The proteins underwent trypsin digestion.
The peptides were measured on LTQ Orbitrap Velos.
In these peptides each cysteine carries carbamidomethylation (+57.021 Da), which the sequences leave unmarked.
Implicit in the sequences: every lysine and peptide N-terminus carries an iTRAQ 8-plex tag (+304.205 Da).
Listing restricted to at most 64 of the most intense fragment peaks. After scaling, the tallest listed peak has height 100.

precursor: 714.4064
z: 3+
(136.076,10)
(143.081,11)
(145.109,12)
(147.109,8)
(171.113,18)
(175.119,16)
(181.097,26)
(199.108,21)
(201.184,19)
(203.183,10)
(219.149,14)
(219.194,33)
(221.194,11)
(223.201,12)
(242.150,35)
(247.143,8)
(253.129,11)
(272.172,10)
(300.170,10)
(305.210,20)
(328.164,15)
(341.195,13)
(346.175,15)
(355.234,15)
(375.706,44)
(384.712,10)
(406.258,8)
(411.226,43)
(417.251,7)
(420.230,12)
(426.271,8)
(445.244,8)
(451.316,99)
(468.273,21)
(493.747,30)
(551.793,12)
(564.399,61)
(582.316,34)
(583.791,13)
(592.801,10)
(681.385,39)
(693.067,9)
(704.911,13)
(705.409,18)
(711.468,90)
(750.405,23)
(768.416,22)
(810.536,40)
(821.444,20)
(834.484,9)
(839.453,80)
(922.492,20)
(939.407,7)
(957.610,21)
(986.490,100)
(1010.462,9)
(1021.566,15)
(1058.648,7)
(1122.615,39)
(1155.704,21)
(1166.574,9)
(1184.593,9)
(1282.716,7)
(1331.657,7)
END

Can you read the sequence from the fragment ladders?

Neutral mass 2140.197 Da (precursor m/z 714.4064, 3+).

y series, read from the C-terminus, starting from water plus a proton (19.018):
y1 451.316: +432.298 = K(+304.21)
y2 564.399: +113.083 = L/I
y3 711.468: +147.069 = F
y4 810.536: +99.068 = V
y5 957.610: +147.074 = F
y6 1058.648: +101.038 = T
y7 1155.704: +97.056 = P
Interval from the last y ion to the full peptide (MH+): 985.50 = an open gap

With a proton (1.007) as the starting point, the b ladder from the N-terminus reads:
b1 468.273: +467.266 = Y with the terminal +304.21
b2 582.316: +114.043 = N
b3 681.385: +99.069 = V
b4 768.416: +87.031 = S
b5 839.453: +71.037 = A
b6 986.490: +147.037 = M(+15.99)
b8 1184.593: +198.103 = perhaps P + T (order unknown)
b9 1331.657: +147.064 = F

matched_peptide = YNVSAM(ox)PTFVFLK; calculated_mass = 2140.185 Da. The mass differences alone cannot distinguish L from I.

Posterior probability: 0.99
Annotation: [(136.08, "imm. Y"), (171.11, "internal PT-CO"), (181.10, "internal PT-H2O"), (199.11, "internal PT"), (219.15, "internal FV-CO"), (247.14, "internal FV"), (305.21, "whole tag"), (328.16, "internal PTF-H2O"), (346.18, "internal PTF"), (445.24, "internal PTFV"), (451.32, "y1"), (468.27, "b1"), (564.40, "y2"), (582.32, "b2"), (681.39, "b3"), (693.07, "precursor-CH4SO³⁺"), (711.47, "y3"), (750.41, "b4-H2O"), (768.42, "b4"), (810.54, "y4"), (821.44, "b5-H2O"), (839.45, "b5"), (922.49, "b6-CH4SO"), (957.61, "y5"), (986.49, "b6"), (1058.65, "y6"), (1155.70, "y7"), (1166.57, "b8-H2O"), (1184.59, "b8"), (1331.66, "b9")]